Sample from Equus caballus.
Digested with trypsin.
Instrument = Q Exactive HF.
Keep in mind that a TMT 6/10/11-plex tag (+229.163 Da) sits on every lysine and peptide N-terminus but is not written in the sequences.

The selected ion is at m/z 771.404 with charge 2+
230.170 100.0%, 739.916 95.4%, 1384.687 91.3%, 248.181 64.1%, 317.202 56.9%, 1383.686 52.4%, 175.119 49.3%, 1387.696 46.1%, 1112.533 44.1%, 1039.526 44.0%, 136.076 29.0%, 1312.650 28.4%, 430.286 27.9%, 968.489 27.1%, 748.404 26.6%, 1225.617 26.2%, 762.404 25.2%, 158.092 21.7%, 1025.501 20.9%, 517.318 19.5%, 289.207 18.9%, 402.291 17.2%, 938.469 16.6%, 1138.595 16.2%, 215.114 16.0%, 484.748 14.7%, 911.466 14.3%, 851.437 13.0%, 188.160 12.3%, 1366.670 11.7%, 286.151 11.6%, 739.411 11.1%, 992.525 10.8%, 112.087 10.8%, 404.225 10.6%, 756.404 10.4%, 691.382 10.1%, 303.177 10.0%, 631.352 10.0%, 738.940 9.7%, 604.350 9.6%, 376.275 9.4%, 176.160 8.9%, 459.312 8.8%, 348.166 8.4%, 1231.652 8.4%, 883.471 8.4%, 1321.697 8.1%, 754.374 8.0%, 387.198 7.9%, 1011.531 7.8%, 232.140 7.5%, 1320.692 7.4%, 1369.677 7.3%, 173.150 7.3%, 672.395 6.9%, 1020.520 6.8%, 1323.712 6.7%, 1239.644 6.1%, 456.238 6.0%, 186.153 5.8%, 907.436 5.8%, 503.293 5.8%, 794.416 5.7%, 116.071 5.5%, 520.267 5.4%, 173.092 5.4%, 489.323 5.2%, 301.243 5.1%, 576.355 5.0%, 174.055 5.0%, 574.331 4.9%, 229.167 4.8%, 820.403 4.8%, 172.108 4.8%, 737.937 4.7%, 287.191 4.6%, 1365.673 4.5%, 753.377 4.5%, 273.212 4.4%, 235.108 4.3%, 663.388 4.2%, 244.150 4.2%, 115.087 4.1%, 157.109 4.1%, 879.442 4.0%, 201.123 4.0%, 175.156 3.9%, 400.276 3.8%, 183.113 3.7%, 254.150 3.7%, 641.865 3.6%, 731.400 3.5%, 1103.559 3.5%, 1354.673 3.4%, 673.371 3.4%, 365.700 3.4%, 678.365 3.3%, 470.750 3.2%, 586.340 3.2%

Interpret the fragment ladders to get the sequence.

Precursor neutral mass is 1540.793 Da (m/z 771.404, charge state 2+).

The y series goes from the C-terminus, and its starting value is water plus a proton (19.018):
y1 175.119: +156.101 = R
y2 232.140: +57.021 = G
y3 303.177: +71.037 = A
y4 404.225: +101.048 = T
y5 503.293: +99.068 = V
y6 574.331: +71.038 = A
y7 631.352: +57.021 = G
y8 794.416: +163.064 = Y
y9 851.437: +57.021 = G
y10 938.469: +87.032 = S
y11 1025.501: +87.032 = S
y12 1112.533: +87.032 = S
y13 1225.617: +113.084 = L/I
Interval from the last y ion to the full peptide (MH+): 316.18 = S with the terminal +229.16

b series (read from the N-terminus; start 1.007, a proton):
b1 317.202: +316.195 = S with the terminal +229.16
b2 430.286: +113.084 = L/I
b3 517.318: +87.032 = S
b4 604.350: +87.032 = S
b5 691.382: +87.032 = S
b6 748.404: +57.022 = G
b7 911.466: +163.062 = Y
b8 968.489: +57.023 = G
b9 1039.526: +71.037 = A
b10 1138.595: +99.069 = V
b11 1239.644: +101.049 = T
Last b -> MH+ - H2O (whole peptide): 284.15 = a gap consistent with F + H, or Q + R

The match is SLSSSGYGAVTAGR (calculated mass 1540.805 Da). The mass differences alone cannot distinguish L from I.

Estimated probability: 99%
Peak identities: 112.087: R-NH3 immonium; 136.076: Y immonium; 157.109: y1-H2O; 158.092: y1-NH3; 173.092: int TA; 175.119: y1; 183.113: int LS-H2O; 201.123: int LS; 215.114: y2-NH3; 230.170: cleaved tag; 232.140: y2; 286.151: y3-NH3; 289.207: a1; 303.177: y3; 317.202: b1; 387.198: y4-NH3; 402.291: a2; 404.225: y4; 430.286: b2; 489.323: a3; 503.293: y5; 517.318: b3; 574.331: y6; 576.355: a4; 586.340: b4-H2O; 604.350: b4; 631.352: y7; 663.388: a5; 673.371: b5-H2O; 691.382: b5; 748.404: b6; 762.404: precursor-H2O++; 794.416: y8; 851.437: y9; 883.471: a7; 911.466: b7; 938.469: y10; 968.489: b8; 1011.531: a9; 1025.501: y11; 1039.526: b9; 1112.533: y12; 1138.595: b10; 1225.617: y13; 1239.644: b11